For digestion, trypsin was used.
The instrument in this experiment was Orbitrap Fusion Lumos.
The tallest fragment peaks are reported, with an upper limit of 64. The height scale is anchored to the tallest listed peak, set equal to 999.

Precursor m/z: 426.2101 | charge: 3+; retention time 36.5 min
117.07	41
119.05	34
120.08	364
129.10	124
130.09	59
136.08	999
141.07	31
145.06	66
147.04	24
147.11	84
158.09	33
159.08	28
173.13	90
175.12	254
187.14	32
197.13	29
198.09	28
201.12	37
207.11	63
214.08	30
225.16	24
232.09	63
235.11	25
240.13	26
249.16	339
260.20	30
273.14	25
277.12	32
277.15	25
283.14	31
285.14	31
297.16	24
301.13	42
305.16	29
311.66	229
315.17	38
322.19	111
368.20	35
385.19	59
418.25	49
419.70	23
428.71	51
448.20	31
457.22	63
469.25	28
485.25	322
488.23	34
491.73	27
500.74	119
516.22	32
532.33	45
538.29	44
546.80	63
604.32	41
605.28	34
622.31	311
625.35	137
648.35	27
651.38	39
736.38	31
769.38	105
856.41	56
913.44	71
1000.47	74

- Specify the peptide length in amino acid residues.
  Number of residues: 10.

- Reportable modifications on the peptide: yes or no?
  No, nothing to report.

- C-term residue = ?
  The residue is arginine (R).

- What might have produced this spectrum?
  YISGSFHYFR (0.99)

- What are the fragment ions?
  136.08 -> immonium Y, 120.08 -> immonium F, 249.16 -> a2, 485.25 -> y3, 622.31 -> y4, 175.12 -> y1, 311.66 -> y4^2+, 500.74 -> y8^2+, 322.19 -> y2, 769.38 -> y5, 173.13 -> int(IS-CO), 1000.47 -> y8, 913.44 -> y7, 145.06 -> int(SG), 457.22 -> y7^2+, 232.09 -> int(SGS), 207.11 -> int(SF-CO), 385.19 -> y5^2+, 856.41 -> y6, 428.71 -> y6^2+, 301.13 -> int(HY), 117.07 -> int(SG-CO), 201.12 -> int(IS), 605.28 -> y4-NH3, 158.09 -> y1-NH3, 285.14 -> int(FH), 214.08 -> int(SGS-H2O), 305.16 -> y2-NH3, 491.73 -> y8-H2O^2+, 235.11 -> int(SF), 277.15 -> b2, 273.14 -> int(HY-CO), 419.70 -> y6-H2O^2+

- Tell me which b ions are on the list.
  b2.

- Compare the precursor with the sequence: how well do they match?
  Error +3.8 ppm vs. calculated m/z 426.2085.